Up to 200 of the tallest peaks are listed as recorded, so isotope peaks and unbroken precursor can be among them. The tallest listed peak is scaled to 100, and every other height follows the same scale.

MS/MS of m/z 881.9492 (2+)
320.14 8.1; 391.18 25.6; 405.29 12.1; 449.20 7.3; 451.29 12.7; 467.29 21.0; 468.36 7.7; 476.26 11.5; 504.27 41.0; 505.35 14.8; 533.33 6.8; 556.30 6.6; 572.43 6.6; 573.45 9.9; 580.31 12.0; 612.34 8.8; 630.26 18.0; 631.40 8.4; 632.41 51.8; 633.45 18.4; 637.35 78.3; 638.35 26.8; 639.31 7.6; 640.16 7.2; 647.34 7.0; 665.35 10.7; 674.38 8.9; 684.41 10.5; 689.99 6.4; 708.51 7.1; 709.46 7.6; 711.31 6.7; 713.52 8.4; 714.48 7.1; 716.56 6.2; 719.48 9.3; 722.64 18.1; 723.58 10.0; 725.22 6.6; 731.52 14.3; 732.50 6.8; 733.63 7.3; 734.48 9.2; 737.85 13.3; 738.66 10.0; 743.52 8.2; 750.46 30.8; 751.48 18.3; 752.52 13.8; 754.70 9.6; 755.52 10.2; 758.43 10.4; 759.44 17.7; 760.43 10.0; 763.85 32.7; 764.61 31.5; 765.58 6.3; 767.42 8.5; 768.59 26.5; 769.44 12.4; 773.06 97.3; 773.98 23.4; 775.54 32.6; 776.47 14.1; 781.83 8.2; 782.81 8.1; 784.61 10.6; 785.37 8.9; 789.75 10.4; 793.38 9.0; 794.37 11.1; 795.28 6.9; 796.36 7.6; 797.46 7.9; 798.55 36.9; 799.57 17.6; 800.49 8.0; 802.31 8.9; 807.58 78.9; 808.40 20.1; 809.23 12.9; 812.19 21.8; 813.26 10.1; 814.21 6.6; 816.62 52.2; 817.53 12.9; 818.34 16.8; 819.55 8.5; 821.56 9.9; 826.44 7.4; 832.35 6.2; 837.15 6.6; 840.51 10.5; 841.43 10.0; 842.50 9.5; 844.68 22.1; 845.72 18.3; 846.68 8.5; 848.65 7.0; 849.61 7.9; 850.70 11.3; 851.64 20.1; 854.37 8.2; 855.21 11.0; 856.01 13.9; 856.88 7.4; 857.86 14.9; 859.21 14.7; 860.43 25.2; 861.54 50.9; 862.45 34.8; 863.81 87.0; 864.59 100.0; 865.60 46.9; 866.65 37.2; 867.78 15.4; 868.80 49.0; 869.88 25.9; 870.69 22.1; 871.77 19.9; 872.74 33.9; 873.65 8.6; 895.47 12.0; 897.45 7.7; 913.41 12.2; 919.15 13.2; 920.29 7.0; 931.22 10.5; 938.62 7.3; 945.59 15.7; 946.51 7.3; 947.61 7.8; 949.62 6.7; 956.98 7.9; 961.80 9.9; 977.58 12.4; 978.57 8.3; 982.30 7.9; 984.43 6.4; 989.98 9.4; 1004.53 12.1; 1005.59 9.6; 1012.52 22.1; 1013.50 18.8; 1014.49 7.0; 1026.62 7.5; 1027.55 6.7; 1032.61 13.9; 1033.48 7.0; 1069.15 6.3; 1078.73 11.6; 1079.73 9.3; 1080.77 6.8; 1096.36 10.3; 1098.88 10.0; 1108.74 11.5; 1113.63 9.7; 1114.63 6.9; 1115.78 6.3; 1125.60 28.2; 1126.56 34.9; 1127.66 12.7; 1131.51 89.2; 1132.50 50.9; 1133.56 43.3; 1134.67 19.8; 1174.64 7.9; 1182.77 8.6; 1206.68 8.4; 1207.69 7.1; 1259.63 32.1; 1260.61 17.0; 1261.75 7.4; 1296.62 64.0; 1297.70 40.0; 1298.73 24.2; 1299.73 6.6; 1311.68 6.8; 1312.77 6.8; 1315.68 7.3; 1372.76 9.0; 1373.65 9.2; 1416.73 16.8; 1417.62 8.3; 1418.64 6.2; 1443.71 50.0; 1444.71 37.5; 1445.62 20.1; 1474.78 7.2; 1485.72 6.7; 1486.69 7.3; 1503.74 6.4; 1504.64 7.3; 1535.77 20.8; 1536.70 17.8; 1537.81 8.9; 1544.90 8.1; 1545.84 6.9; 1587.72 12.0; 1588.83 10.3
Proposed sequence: VQYLKPDTSTYFTSL (confident, 99%)
Modified residues: none
Chemical formula: C82H123N17O26
Mass error: +0.8 ppm
Matched intensity: 28%
Bond coverage: 11 of 14
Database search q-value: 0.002
Protein match: ABC transporter, substrate-binding protein (NCTC8181_00227, A0A7Z7P2E2)
Protein's organism: Streptococcus agalactiae
Observed mass: 1761.884 Da
Peptide ends: one end was not made by the enzyme
Residues whose order the peaks leave open: V1-Q2, P6-T8
Identified fragments:
320.14 → y(3)
391.18 → b(3)
449.20 → y(4)-18
467.29 → y(4)
468.36 → y(4) isotope
476.26 → a(4)
504.27 → b(4)
505.35 → b(4) isotope
612.34 → y(5)-18
630.26 → y(5)
631.40 → y(5) isotope
632.41 → b(5)
633.45 → b(5) isotope
711.31 → b(6)-18
773.06 → b(13)^2+
816.62 → b(14)^2+
818.34 → y(7)
826.44 → b(7)-18
872.74 → p-18^2+
945.59 → b(8)
946.51 → b(8) isotope
1032.61 → b(9)
1033.48 → b(9) isotope
1131.51 → y(10)
1132.50 → y(10) isotope
1259.63 → y(11)
1260.61 → y(11) isotope
1296.62 → b(11)
1297.70 → b(11) isotope
1372.76 → y(12)
1373.65 → y(12) isotope
1443.71 → b(12)
1444.71 → b(12) isotope
1535.77 → y(13)
1536.70 → y(13) isotope

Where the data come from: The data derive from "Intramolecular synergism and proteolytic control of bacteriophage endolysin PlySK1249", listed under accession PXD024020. The study covers Streptococcus agalactiae FSL S3-026 and Streptococcus dysgalactiae subsp. equisimilis SK1249. Proteins were digested with trypsin. Expect fragment mass errors of up to 0.5 m/z.